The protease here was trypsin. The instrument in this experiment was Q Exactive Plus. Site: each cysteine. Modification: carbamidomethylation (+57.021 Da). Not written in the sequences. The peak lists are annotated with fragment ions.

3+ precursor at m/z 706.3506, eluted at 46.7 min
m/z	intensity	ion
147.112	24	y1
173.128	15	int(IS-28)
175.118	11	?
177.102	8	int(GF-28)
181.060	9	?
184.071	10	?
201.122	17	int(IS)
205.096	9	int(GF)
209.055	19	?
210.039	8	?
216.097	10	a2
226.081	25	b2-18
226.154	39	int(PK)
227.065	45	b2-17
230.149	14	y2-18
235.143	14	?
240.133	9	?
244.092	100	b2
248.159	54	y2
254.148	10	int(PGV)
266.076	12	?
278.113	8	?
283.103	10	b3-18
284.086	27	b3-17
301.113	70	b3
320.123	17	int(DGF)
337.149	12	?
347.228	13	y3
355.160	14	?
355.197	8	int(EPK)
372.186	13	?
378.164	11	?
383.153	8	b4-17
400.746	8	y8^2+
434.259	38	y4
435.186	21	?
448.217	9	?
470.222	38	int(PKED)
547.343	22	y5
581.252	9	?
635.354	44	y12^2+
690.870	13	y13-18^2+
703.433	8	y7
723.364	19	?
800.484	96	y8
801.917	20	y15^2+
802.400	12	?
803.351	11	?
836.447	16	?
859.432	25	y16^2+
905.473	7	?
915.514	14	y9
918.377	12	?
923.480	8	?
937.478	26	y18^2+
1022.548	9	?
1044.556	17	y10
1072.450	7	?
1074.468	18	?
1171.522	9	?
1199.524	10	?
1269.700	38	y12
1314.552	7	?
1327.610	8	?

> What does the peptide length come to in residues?
Residue count: 20.

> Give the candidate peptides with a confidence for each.
DQGVDGFEPKEDPGVISVTK
Confidence: 99%

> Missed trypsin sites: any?
1 missed: after K10.

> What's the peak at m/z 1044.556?
m/z 1044.556 = y10; the last 10 residues (EDPGVISVTK), charge 1+.